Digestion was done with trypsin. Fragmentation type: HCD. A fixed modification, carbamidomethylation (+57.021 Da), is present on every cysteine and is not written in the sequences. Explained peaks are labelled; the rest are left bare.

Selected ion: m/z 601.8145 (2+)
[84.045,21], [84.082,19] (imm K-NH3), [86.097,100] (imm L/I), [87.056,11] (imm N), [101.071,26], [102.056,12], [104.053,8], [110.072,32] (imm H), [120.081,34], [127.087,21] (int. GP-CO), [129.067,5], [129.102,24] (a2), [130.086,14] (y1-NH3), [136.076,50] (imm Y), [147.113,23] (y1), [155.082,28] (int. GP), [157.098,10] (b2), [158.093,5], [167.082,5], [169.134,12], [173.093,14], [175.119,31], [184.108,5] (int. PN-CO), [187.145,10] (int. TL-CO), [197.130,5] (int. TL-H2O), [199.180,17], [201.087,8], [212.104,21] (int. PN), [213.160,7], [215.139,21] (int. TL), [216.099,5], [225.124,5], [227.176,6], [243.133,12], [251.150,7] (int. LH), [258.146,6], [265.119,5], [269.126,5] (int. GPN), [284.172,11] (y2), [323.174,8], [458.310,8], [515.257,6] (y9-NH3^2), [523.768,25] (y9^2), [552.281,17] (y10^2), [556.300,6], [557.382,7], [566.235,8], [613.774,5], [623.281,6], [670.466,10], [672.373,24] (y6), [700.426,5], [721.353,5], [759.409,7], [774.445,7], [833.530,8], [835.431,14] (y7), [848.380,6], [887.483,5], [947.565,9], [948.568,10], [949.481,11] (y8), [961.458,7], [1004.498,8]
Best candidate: VGPNYSSTLHK, 99%
Chemical formula: C53H83N15O17
Theoretical neutral mass: 1201.6091 Da
Intensity explained: 58%
Backbone bonds with an ion: 7 of 10
Precursor neutral mass: 1201.614 Da
Order not fixed by the main ion series: S6-L9